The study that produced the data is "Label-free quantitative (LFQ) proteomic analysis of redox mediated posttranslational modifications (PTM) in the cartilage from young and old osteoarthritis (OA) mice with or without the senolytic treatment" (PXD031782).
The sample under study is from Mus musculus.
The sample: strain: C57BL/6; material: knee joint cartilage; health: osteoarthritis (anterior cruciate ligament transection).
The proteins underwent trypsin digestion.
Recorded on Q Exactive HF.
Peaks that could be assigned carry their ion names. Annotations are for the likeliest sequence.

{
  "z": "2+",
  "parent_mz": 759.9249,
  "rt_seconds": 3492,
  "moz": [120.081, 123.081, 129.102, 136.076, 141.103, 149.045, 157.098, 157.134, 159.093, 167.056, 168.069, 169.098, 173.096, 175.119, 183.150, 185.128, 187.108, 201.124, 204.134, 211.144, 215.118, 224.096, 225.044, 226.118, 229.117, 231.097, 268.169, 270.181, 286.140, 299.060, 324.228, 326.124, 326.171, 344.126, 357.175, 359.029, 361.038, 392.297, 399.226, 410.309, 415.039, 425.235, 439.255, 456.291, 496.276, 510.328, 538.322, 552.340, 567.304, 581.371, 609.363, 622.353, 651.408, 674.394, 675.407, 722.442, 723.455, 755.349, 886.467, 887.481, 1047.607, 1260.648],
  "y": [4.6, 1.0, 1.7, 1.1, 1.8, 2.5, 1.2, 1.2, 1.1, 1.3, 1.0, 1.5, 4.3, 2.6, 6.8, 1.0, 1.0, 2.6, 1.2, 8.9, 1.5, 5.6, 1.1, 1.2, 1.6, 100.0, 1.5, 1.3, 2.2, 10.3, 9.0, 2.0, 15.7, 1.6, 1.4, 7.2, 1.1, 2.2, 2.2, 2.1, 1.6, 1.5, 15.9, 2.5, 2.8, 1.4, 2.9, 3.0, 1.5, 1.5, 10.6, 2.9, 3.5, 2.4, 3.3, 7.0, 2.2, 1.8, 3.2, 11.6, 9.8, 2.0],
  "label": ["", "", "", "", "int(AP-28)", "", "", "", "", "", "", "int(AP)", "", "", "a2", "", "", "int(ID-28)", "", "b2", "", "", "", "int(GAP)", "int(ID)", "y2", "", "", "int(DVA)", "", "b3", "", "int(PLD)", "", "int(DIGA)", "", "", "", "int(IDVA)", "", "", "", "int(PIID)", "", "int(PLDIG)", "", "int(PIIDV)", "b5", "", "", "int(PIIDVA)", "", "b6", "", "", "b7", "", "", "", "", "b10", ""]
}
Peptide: LPIIDVAPLDIGAPD
Probability correct: 98%
Modifications: none; Chemical formula: C70H115N15O22; Mass error: +0.7 ppm; Backbone bonds with an ion: 7 of 14; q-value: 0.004; Observed mass: 1517.835 Da